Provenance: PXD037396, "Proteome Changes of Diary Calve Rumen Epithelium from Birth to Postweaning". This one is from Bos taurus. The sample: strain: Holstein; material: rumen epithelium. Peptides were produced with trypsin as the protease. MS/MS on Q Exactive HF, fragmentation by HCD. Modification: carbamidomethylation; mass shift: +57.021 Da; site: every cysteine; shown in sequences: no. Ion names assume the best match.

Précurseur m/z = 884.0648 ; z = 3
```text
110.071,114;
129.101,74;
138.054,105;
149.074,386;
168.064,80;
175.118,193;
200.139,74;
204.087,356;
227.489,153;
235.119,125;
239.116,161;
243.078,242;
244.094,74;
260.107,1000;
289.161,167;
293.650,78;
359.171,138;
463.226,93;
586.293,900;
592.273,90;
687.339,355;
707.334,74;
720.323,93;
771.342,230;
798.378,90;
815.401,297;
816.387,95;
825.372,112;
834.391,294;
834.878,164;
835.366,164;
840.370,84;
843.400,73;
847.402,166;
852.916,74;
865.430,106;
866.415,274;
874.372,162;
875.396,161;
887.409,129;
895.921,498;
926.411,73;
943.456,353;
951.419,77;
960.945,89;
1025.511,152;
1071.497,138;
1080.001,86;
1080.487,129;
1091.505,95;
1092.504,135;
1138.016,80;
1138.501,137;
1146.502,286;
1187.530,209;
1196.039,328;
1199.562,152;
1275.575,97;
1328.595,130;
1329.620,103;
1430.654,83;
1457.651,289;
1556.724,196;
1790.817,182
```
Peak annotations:
ion	m/z
b2	260.11
y5	586.29
y15^2	895.92
y6	687.34
y8	943.46
y20^2	1196.04
y7	815.40
y12	1457.65
y19^2	1146.50
b2-NH3	243.08
y20-NH3^2	1187.53
y13	1556.72
y1	175.12
y15	1790.82
y2	289.16
y14^2	847.40
y10	1199.56
y9	1071.50
b3	359.17
y11	1328.60
y18-NH3^2	1080.49
y15-NH3^2	887.41
internal PH	235.12
imm. H	110.07
y8-H2O^2	463.23
y12-H2O^2	720.32
internal PHVEE	592.27
y7-NH3	798.38
y18-H2O^2	1080.00
y5^2	293.65
internal DQ	244.09
Interpretation: MQVDQEEPHVEEQQQQTPAENR
Posterior probability: 99%
Modifications: none | Formula: C107H168N34O43S | Mass error: +0.0 ppm | Explained intensity: 62% | Source protein: Heat shock 70 kDa protein 4 (HSPA4, E1BBY7) | Location: 522-543 | Observed mass: 2649.173 Da